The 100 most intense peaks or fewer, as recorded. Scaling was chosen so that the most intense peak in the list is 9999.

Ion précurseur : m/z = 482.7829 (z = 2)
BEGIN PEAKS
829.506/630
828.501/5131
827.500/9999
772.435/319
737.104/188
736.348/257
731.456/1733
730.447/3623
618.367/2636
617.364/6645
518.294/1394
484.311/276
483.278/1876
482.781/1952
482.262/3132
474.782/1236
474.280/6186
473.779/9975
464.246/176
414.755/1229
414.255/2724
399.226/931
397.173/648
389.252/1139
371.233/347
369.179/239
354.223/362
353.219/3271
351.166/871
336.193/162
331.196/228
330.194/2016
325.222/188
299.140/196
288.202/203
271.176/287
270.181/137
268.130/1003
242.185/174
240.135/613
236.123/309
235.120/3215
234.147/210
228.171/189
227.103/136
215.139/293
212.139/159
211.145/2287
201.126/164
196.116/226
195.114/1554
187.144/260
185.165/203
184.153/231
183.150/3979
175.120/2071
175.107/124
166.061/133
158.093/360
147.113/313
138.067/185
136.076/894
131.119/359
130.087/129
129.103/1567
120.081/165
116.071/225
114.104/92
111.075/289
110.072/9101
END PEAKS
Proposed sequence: HPIVETLR (0.99)
PTMs: none
Precursor error: +1.1 ppm
Matched intensity: 79%
Species: Homo sapiens
Order not fixed by the main ion series: none
Peak identities: immonium H 110.07, immonium H isotope 111.08, y1-NH3 158.09, y1 175.12, PI-CO internal 183.15, PI-CO internal isotope 184.15, TL-CO internal 187.14, PI internal 211.15, TL internal 215.14, b2 235.12, b2 isotope 236.12, y2-NH3 271.18, y2 288.20, b3-H2O 330.19, b3-H2O isotope 331.20, y3 389.25, y7^2 414.26, y7^2 isotope 414.76, precursor-H2O^2 473.78, precursor-H2O^2 isotope 474.28, precursor-H2O^2 2nd isotope 474.78, precursor^2 482.78, y4 518.29, y5 617.36, y5 isotope 618.37, y6 730.45, y6 isotope 731.46, b7-H2O 772.44, y7 827.50, y7 isotope 828.50, y7 2nd isotope 829.51

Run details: The biological material was derived from Homo sapiens. Fragmentation = HCD.